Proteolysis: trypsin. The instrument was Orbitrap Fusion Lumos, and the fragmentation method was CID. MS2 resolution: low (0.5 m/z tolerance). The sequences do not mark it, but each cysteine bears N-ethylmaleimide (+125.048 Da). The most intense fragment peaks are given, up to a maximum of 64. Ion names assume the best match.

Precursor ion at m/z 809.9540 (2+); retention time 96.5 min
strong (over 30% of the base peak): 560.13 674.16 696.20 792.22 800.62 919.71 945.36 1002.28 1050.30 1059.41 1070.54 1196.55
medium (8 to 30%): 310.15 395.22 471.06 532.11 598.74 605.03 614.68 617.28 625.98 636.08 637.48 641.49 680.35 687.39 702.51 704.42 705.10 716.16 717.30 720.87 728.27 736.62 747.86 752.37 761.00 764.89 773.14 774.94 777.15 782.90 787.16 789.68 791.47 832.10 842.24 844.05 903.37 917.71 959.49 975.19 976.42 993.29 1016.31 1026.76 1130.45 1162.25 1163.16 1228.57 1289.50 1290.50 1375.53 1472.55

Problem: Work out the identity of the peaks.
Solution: 310.15 b3+, 395.22 a4+, 532.11 a5+, 560.13 b5+, 598.74 y12++, 617.28 b6+, 674.16 y6+ or b7+, 680.35 b14++, 787.16 y7+, 800.62 p-H2O++, 832.10 b9+, 844.05 y8+, 945.36 y9+, 1002.28 y10+, 1059.41 y11+, 1196.55 y12+, 1228.57 b13+, 1472.55 b15+

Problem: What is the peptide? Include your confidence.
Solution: PLVLHGGTGIPADMIK
How sure: secure, 99%